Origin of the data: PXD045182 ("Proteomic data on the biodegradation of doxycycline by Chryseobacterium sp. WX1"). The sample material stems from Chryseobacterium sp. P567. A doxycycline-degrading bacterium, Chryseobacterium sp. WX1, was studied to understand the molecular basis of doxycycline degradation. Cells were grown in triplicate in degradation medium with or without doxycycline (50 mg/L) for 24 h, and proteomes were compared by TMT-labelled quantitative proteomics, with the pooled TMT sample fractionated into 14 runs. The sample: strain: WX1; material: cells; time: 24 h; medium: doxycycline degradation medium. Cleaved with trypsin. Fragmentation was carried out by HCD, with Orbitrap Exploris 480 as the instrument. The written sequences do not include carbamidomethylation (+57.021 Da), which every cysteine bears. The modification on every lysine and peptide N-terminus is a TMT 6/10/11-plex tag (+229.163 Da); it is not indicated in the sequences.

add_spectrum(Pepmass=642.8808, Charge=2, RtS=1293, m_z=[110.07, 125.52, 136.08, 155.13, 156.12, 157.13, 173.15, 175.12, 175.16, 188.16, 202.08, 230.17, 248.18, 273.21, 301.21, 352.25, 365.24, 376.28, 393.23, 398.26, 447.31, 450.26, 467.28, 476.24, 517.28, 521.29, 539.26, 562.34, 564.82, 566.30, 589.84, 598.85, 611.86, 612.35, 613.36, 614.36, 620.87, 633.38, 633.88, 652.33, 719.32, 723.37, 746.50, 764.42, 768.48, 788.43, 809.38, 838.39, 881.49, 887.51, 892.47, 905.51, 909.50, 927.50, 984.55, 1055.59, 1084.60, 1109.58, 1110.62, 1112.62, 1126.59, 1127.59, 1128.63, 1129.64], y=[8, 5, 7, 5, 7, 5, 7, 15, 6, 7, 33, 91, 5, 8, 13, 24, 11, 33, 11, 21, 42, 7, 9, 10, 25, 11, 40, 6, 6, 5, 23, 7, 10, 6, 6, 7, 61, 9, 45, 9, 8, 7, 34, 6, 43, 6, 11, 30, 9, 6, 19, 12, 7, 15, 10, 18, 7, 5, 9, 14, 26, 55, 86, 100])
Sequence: not identified
Precursor neutral mass: 1283.747 Da